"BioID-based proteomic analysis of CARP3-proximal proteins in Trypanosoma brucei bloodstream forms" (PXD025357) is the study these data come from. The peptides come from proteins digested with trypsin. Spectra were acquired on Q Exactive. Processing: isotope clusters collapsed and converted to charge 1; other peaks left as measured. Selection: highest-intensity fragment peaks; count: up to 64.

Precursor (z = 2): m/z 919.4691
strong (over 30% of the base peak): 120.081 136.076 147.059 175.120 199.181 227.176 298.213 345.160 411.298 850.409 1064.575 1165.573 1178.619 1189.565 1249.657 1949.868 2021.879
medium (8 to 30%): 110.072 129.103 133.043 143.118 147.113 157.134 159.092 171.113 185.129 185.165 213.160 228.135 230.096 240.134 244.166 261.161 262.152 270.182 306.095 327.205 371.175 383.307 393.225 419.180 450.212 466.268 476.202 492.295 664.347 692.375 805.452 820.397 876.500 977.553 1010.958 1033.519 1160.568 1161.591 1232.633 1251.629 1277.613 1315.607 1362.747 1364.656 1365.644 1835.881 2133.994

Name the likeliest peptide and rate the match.
AVC[Propionamide]MIANSTAIAEVFAR
Chance of being right: 90%
Other contenders: none

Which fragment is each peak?
1249.657: y12, 1178.619: y11, 345.160: b3, 175.120: y1, 1064.575: y10, 120.081: immonium F, 692.375: y6, 805.452: y7, 1362.747: y13, 876.500: y8, 977.553: y9, 419.180: C[Propionamide]MI internal, 143.118: a2, 171.113: b2, 1232.633: y12-NH3, 1161.591: y11-NH3, 492.295: y4, 476.202: b4, 393.225: y3